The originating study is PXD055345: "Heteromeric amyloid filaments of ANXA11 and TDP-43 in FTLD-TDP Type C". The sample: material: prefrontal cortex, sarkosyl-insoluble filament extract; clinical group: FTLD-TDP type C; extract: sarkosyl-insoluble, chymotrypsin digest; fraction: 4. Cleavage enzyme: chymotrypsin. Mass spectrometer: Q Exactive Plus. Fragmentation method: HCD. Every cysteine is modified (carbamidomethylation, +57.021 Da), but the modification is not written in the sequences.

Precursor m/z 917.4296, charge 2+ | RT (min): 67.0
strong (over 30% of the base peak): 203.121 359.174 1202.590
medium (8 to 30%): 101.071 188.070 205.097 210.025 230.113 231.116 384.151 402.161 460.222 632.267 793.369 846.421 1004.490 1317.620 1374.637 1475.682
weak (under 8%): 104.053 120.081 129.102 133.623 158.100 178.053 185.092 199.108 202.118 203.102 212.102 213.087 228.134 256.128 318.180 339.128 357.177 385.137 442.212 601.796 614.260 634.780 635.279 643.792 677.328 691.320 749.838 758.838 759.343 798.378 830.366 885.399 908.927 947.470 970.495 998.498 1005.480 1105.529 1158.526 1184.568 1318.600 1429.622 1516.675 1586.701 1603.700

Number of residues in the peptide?
Peptide length = 18 residues.

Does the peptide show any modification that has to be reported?
No, there is none to report.

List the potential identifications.
MVQTGDPTGTGRGGNSIW
Confidence in the match: 99%

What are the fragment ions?
205.10	y1
318.18	y2
846.42	y8
947.47	y9
1004.49	y10
1105.53	y11
1202.59	y12
601.80	y12²⁺
1317.62	y13
1374.64	y14
1475.68	y15
231.12	b2
359.17	b3
460.22	b4
632.27	b6
830.37	b8
1516.68	b16
758.84	b16²⁺
1184.57	y12-H2O
1586.70	y16-NH3
793.37	y16-H2O²⁺
442.21	b4-H2O
614.26	b6-H2O
749.84	b16-H2O²⁺
203.12	a2
185.09	DP-CO internal
199.11	PT internal
202.12	QT-CO internal
212.10	QT-H2O internal
213.09	DP internal
228.13	VQ internal
230.11	QT internal
256.13	PTG internal
357.18	PTGT internal
402.16	QTGD internal
101.07	immonium Q
104.05	immonium M
759.34	b16²⁺ M+1

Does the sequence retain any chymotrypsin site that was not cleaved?
It has none.

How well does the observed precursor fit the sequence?
The calculated m/z is 917.4310, so the error is -1.6 ppm.

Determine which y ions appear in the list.
y1, y2, y8, y9, y10, y11, y12, y13, y14 and y15.